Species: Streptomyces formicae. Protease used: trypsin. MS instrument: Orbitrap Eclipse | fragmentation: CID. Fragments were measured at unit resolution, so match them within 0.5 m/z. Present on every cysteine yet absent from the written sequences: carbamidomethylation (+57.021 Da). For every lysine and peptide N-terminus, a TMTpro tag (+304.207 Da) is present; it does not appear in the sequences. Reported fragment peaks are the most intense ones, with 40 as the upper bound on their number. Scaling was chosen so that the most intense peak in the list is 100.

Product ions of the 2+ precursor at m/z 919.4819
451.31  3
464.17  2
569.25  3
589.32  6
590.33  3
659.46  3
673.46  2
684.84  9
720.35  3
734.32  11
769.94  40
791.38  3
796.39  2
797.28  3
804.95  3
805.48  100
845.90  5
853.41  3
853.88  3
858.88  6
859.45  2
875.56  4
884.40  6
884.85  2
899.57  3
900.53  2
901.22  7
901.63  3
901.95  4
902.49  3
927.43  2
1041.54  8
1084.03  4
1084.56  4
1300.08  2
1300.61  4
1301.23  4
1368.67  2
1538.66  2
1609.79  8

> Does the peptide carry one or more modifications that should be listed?
No reportable modification.

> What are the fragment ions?
- b_8 2+, 684.84
- b_9 2+, 734.32
- b_10 2+, 769.94
- y_8, 797.28
- b_11 2+, 805.48
- a_4, 899.57
- b_4, 927.43
- b_5, 1041.54
- b_8, 1368.67
- b_10, 1538.66
- b_11, 1609.79

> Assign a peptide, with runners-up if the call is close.
IWWHNPDDVAAPL (confidence 99%)

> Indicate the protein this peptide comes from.
Putative DNA-binding protein (KY5_1438c, A0A291Q4M8), residues 70 to 82 (not unique: other genes encoding it, 1).